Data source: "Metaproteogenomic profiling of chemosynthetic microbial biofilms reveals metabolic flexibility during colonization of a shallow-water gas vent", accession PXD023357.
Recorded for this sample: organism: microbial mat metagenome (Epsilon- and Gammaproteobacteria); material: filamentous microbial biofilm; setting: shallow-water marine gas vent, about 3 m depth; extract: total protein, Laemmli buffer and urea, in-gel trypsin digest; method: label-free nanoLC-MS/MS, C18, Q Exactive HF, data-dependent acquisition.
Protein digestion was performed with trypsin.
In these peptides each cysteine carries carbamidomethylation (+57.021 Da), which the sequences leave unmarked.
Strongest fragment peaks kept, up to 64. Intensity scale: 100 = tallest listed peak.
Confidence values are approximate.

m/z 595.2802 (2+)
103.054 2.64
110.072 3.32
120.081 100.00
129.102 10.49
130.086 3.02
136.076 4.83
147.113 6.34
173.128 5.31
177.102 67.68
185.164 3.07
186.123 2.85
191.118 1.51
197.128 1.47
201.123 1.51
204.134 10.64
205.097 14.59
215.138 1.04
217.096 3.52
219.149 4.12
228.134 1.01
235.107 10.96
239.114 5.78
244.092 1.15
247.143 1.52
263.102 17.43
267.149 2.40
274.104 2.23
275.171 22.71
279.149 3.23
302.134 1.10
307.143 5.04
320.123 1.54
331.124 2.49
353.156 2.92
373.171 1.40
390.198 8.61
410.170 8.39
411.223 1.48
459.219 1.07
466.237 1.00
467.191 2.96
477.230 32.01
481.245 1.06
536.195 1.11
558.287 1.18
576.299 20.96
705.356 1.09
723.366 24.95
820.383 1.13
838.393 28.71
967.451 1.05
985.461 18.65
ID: GFFDFVSDAGK
ID confidence: firm, 99%
Modifications: none | Precursor error: +0.6 ppm | Explained intensity: 89% | Bond coverage: 9 of 10 | Order taken from the database: G1-F2
Labelled peaks:
103.054 2.64 [?]
110.072 3.32 [?]
120.081 100.00 [imm F]
129.102 10.49 [y1-H2O]
130.086 3.02 [y1-NH3]
136.076 4.83 [?]
147.113 6.34 [y1]
173.128 5.31 [?]
177.102 67.68 [a2]
185.164 3.07 [?]
186.123 2.85 [y2-H2O]
191.118 1.51 [?]
197.128 1.47 [?]
201.123 1.51 [?]
204.134 10.64 [y2]
205.097 14.59 [b2]
215.138 1.04 [?]
217.096 3.52 [?]
219.149 4.12 [internal FV-CO]
228.134 1.01 [?]
235.107 10.96 [internal FD-CO]
239.114 5.78 [?]
244.092 1.15 [internal DAG]
247.143 1.52 [internal FV]
263.102 17.43 [internal FD]
267.149 2.40 [?]
274.104 2.23 [internal SDA]
275.171 22.71 [y3]
279.149 3.23 [?]
302.134 1.10 [internal VSD]
307.143 5.04 [?]
320.123 1.54 [?]
331.124 2.49 [internal SDAG]
353.156 2.92 [?]
373.171 1.40 [y4-NH3]
390.198 8.61 [y4]
410.170 8.39 [internal FFD]
411.223 1.48 [?]
459.219 1.07 [y5-H2O]
466.237 1.00 [?]
467.191 2.96 [b4]
477.230 32.01 [y5]
481.245 1.06 [?]
536.195 1.11 [?]
558.287 1.18 [y6-H2O]
576.299 20.96 [y6]
705.356 1.09 [y7-H2O]
723.366 24.95 [y7]
820.383 1.13 [y8-H2O]
838.393 28.71 [y8]
967.451 1.05 [y9-H2O]
985.461 18.65 [y9]